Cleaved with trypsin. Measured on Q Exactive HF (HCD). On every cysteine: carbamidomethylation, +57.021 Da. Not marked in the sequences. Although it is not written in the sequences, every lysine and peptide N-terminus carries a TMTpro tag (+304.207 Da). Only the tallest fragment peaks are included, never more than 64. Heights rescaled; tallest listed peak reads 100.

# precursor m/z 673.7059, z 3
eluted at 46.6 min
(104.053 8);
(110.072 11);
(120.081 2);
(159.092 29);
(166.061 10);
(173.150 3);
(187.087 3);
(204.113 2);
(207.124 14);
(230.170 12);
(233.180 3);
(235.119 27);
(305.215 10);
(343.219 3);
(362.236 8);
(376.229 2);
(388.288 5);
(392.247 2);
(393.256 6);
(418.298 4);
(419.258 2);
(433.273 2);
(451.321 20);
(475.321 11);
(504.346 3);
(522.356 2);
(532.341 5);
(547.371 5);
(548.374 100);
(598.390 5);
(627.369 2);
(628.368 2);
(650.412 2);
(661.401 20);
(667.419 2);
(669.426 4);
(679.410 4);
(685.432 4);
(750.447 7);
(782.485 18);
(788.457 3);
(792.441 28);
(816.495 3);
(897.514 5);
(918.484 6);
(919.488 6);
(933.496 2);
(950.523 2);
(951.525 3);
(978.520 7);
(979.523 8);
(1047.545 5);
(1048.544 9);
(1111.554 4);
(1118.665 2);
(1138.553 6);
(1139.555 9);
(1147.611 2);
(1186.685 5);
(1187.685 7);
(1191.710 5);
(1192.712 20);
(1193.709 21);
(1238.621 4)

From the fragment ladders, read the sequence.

Since the precursor at m/z 673.7059 has charge 3+, its neutral mass is 2018.096 Da.

Start at 19.018 (water plus a proton) and follow the y series from the C-terminus:
y1 451.321: +432.303 = K(+304.21)
y2 548.374: +97.053 = P
y3 685.432: +137.058 = H
y4 782.485: +97.053 = P
From the last y ion to the intact peptide (MH+): 1236.62 = an unread stretch

b series from the N-terminal end, starting value H+ (1.007):
b1 362.236: +361.229 = G with the terminal +304.21
b2 475.321: +113.085 = L/I
b3 661.401: +186.080 = W
b4 792.441: +131.040 = M
b5 978.520: +186.079 = W
b6 1138.553: +160.033 = C(+57.02)

Across the two ladders, b 1138.553 to the complement of y 782.485: 99.07 = V

This spectrum was matched to GIWMWCVPHPK, which has a computed mass of 2018.088 Da. Telling L from I takes more than these masses.

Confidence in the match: 0.99
Peak annotations: 548.37 -> y2+, 159.09 -> Imm-W, 792.44 -> b4+, 235.12 -> internal PH, 451.32 -> y1+, 661.40 -> b3+, 782.49 -> y4+, 207.12 -> internal PH-CO, 110.07 -> Imm-H, 475.32 -> b2+, 305.22 -> cleaved tag, 979.52 -> b5+ M+1, 362.24 -> b1+, 104.05 -> Imm-M, 978.52 -> b5+, 1138.55 -> b6+, 685.43 -> y3+, 343.22 -> y3++, 951.53 -> a5+ M+1, 950.52 -> a5+, 667.42 -> y3-H2O+